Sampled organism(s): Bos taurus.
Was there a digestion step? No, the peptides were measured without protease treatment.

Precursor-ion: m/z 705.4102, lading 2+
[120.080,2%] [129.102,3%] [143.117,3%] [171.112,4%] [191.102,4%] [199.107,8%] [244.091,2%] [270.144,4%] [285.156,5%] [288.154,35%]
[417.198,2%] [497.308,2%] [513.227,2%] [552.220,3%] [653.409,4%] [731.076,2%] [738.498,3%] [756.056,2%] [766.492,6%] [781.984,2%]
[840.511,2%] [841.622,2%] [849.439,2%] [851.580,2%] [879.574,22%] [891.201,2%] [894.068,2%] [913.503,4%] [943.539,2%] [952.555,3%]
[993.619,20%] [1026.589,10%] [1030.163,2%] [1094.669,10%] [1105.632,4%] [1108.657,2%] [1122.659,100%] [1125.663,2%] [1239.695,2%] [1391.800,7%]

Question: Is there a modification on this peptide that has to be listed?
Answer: No reportable modification.

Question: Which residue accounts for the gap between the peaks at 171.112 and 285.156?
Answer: Gap 114.044: asparagine (N), residue mass 114.043.

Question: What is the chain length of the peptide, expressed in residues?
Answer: The peptide is 13 residues long.

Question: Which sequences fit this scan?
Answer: GLNVLRIINEPTA
Confidence: 0.99
Next best: -

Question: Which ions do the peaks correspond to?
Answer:
- 1122.659: b10
- 288.154: y3
- 879.574: b8
- 993.619: b9
- 1026.589: y9
- 1094.669: a10
- 199.107: int PT
- 766.492: b7
- 285.156: b3
- 191.102: y2
- 171.112: b2
- 270.144: y3-H2O
- 913.503: y8
- 653.409: b6
- 1105.632: b10-NH3
- 738.498: a7
- 143.117: a2
- 1239.695: y11
- 851.580: a8
- 497.308: b5
- 1125.663: y10
- 417.198: y4
- 244.091: int NE
- 513.227: y5-H2O